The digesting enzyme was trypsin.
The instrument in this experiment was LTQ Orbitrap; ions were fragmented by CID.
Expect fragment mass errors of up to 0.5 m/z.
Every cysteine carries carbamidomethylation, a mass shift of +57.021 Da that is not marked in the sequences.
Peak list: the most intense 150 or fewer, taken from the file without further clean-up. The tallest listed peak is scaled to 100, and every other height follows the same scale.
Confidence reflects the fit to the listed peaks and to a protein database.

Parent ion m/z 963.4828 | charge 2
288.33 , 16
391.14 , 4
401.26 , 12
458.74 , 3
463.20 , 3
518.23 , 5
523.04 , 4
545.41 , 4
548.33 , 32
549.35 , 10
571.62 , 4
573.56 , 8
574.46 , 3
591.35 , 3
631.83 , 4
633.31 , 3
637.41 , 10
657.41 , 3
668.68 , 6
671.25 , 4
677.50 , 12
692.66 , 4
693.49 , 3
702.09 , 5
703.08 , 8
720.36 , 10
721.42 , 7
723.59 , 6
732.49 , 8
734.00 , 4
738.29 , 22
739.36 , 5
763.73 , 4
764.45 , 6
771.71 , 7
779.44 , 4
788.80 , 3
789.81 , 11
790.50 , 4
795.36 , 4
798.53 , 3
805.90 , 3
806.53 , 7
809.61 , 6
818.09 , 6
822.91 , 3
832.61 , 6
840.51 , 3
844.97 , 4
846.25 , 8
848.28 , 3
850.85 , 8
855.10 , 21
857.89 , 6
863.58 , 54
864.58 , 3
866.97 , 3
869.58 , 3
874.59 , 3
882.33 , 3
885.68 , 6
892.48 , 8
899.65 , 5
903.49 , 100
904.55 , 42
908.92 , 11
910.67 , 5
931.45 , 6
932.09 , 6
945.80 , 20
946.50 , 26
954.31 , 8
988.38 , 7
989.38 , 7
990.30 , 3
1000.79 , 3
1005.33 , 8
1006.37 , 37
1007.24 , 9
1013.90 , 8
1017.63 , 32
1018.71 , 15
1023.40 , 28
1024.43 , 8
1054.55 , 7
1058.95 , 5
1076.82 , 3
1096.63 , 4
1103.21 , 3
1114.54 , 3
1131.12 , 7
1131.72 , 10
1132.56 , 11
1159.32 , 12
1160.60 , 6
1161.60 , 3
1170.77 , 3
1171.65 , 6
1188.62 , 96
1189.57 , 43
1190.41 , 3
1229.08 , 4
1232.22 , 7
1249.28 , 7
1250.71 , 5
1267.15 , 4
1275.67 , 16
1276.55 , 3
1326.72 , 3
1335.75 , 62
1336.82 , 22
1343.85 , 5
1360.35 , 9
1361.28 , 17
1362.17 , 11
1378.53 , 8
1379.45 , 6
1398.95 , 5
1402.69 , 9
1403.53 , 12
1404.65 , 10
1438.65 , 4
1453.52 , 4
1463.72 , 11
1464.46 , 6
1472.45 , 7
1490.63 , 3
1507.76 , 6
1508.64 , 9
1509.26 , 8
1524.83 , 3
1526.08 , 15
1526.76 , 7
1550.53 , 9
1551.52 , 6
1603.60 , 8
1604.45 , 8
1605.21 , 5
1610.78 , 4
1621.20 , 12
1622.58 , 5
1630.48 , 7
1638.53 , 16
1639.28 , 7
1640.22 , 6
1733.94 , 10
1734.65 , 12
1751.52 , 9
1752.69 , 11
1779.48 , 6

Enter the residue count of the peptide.
16 residues long.

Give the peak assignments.
288.33 -> y2 | 401.26 -> y3 | 548.33 -> y4 | 677.50 -> y5 | 806.53 -> y6 | 903.49 -> y7 | 1017.63 -> y8 | 1131.72 -> y9 | 1188.62 -> y10 | 1335.75 -> y11 | 1463.72 -> y12 | 732.49 -> y12++ | 789.81 -> y13++ | 863.58 -> y14++ | 463.20 -> b4 | 591.35 -> b5 | 738.29 -> b6 | 795.36 -> b7 | 1023.40 -> b9 | 1378.53 -> b12 | 1638.53 -> b14 | 1114.54 -> y9-NH3 | 1171.65 -> y10-NH3 | 720.36 -> b6-H2O | 892.48 -> b8-NH3 | 1005.33 -> b9-H2O | 1006.37 -> b9-NH3 | 1507.76 -> b13-H2O | 1508.64 -> b13-NH3 | 1733.94 -> b15-H2O | 954.31 -> prec-H2O++ | 549.35 -> y4 M+1 | 739.36 -> b6 M+1 | 904.55 -> y7 M+1 | 1007.24 -> b9-NH3 M+1 | 1018.71 -> y8 M+1 | 1024.43 -> b9 M+1 | 1189.57 -> y10 M+1 | 1336.82 -> y11 M+1 | 1379.45 -> b12 M+1

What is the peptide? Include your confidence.
SIFDQFGNNPEEFILR (90%)

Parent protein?
Restriction endonuclease subunit R (FXB42_11290, A0A5D0WKJ8, Acetobacterium wieringae), residues 825 to 840.

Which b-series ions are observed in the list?
b4, b5, b6, b7, b9, b12 and b14.

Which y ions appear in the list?
y2, y3, y4, y5, y6, y7, y8, y9, y10, y11, y12, y13 and y14.

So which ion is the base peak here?
The signal at m/z 903.49 corresponds to y7, namely the last 7 residues (PEEFILR), charge 1+.